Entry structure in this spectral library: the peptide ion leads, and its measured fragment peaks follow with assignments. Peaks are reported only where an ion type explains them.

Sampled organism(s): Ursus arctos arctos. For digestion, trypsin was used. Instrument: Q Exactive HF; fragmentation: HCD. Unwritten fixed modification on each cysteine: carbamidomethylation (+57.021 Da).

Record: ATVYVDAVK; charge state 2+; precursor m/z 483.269
72.081 <100> imm. V; 74.061 <8> imm. T; 84.081 <13> imm. K-NH3;
129.102 <23> y1-H2O+; 130.086 <7> y1-NH3+; 136.076 <31> imm. Y;
145.097 <30> a2+; 147.113 <16> y1+; 155.081 <11> b2-H2O+;
173.092 <23> b2+; 173.128 <32> internal TV-CO; 183.113 <4> internal TV-H2O;
187.071 <3> internal DA; 201.123 <9> internal TV; 235.144 <16> internal VY-CO;
246.180 <7> y2+; 254.150 <16> b3-H2O+; 263.139 <11> internal VY;
286.140 <13> internal VDA; 317.220 <11> y3+; 378.166 <10> internal YVD;
385.209 <6> internal VDAV; 432.245 <15> y4+; 449.203 <21> internal YVDA;
477.235 <3> internal VYVD; 531.315 <23> y5+; 694.377 <44> y6+;
793.446 <16> y7+
Probability correct: 0.99

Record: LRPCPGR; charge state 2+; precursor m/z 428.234
70.066 <52> imm. P; 86.097 <45> imm. L/I; 112.087 <12> imm. R-NH3;
155.081 <5> internal PG; 158.092 <12> y1-NH3+; 175.119 <33> y1+;
230.095 <4> internal PC-CO; 253.166 <92> b2-NH3+; 258.091 <12> internal PC;
270.192 <32> b2+; 293.642 <34> y5++; 312.167 <21> y3-NH3+;
329.193 <18> y3+; 363.179 <12> y6-NH3++; 371.692 <8> y6++;
419.229 <3> p-H2O++; 419.722 <10> p-NH3++; 489.225 <6> y4+;
499.279 <4> a4+; 527.277 <14> b4+; 569.248 <6> y5-NH3+;
586.276 <100> y5+; 653.355 <4> a6+; 681.352 <9> b6+
Probability correct: 0.98

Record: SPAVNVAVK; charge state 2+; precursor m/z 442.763
70.066 <100> imm. P; 72.081 <27> imm. V; 84.081 <19> imm. K-NH3;
129.102 <23> y1-H2O+; 130.086 <13> y1-NH3+; 141.102 <11> internal PA-CO;
143.118 <6> internal AV-CO; 147.113 <22> y1+; 157.097 <44> a2+;
169.097 <12> internal PA; 171.113 <3> internal AV; 185.092 <25> b2+;
186.124 <3> internal VN-CO; 214.119 <7> internal VN; 238.119 <4> b3-H2O+;
246.181 <9> y2+; 256.129 <13> b3+; 268.166 <4> internal PAV;
285.156 <16> internal AVN; 313.189 <3> internal VNV; 317.218 <9> y3+;
382.208 <3> internal PAVN; 384.224 <14> internal AVNV; 399.248 <32> y8++;
416.290 <4> y4+; 481.277 <5> internal PAVNV; 513.305 <2> y5-NH3+;
530.331 <13> y5+; 552.312 <4> internal PAVNVA; 568.312 <2> b6+;
629.399 <21> y6+; 700.436 <30> y7+
Probability correct: 0.99

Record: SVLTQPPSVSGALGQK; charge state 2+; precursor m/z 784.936
129.102 <7> y1-H2O+; 147.113 <4> y1+; 159.113 <13> a2+;
186.087 <2> internal GQ; 187.108 <26> b2+; 187.143 <3> internal LT-CO;
197.128 <6> internal LT-H2O; 212.102 <3> internal TQ-H2O; 215.139 <9> internal LT;
230.113 <6> internal TQ; 300.192 <12> b3+; 325.186 <4> internal LTQ-H2O;
332.192 <4> y3+; 343.199 <6> internal LTQ; 383.229 <11> b4-H2O+;
401.239 <8> b4+; 445.278 <3> y4+; 472.264 <3> y10++;
520.790 <23> y11++; 573.338 <4> y6+; 575.812 <2> y12-H2O++;
660.368 <10> y7+; 846.467 <6> y9+; 943.522 <17> y10+;
1022.558 <5> y11-H2O+; 1023.557 <5> y11-H2O+ isotope; 1040.573 <100> y11+;
1150.614 <2> y12-H2O+; 1151.609 <7> y12-NH3+; 1269.673 <2> y13+
Probability correct: 0.99